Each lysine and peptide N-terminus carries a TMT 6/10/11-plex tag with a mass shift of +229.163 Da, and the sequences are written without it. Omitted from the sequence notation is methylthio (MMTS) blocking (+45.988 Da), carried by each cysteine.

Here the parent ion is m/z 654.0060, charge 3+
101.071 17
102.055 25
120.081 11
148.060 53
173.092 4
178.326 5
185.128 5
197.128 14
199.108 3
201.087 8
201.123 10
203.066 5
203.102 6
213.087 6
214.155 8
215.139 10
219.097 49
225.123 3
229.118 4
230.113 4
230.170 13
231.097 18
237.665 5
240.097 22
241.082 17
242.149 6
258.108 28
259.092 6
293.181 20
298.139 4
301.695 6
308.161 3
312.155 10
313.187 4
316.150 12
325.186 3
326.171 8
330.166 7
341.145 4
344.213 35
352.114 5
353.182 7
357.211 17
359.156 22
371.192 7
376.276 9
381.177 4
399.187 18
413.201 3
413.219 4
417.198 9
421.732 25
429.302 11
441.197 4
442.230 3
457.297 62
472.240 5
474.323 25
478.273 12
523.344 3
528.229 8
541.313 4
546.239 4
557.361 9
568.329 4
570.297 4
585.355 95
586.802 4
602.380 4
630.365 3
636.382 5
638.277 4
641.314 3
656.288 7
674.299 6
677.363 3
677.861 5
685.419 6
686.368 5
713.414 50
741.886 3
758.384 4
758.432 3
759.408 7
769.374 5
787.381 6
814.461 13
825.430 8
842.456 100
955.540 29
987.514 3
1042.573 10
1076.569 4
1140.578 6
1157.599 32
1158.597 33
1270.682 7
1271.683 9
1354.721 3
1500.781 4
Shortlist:
#1 NLQQEISDLTEQIAE 0.99
Modifications: only the fixed ones | Chemical formula: C80[13C]4H139N20[15N]O32 | Error: -1.9 ppm | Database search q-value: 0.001 | Observed mass: 1958.996 Da | Termini: one end was not made by the enzyme | Order not fixed by the main ion series: T10-E11, Q12-I13
Marked peaks: imm Q at 101.071, imm E at 102.055, y1+ at 148.060, internal IA at 185.128, internal LT-H2O at 197.128, y2-H2O+ at 201.087, internal IS at 201.123, internal SD at 203.066, internal TE-CO at 203.102, internal TE-H2O at 213.087, internal LQ-CO at 214.155, internal LT at 215.139, y2+ at 219.097, internal DL at 229.118, internal QE-CO at 230.113, whole tag at 230.170, internal TE at 231.097, internal QE-H2O at 240.097, internal LQ at 242.149, internal QE at 258.108, internal ISD-H2O at 298.139, internal EIS-H2O at 312.155, internal QIA at 313.187, internal ISD at 316.150, internal EIS at 330.166, internal TEQ-H2O at 341.145, b1+ at 344.213, internal QEI-H2O at 353.182, internal TEQ at 359.156, internal QEI at 371.192, internal SDLT at 417.198, a2+ at 429.302, y4-H2O+ at 442.230, b2+ at 457.297, internal LTEQ at 472.240, a3+ at 557.361, b3-NH3+ at 568.329, b3+ at 585.355, a4+ at 685.419, b4+ at 713.414, a5+ at 814.461, b5-NH3+ at 825.430, b5+ at 842.456, b6+ at 955.540, b7+ at 1042.573, b8-NH3+ at 1140.578, b8+ at 1157.599, b8+ iso1 at 1158.597, b9+ at 1270.682, b9+ iso1 at 1271.683, b11+ at 1500.781

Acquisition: The sample originates from Mus musculus. The sample: strain: C57BL/6J; material: quadriceps muscle; extract: TiO2 phosphopeptide enrichment (acetyl-lysine flow-through); sex: female; mixed groups: young, aged, aged + Corylin, pooled reference. Enzyme: trypsin. Measured on Orbitrap Fusion Lumos.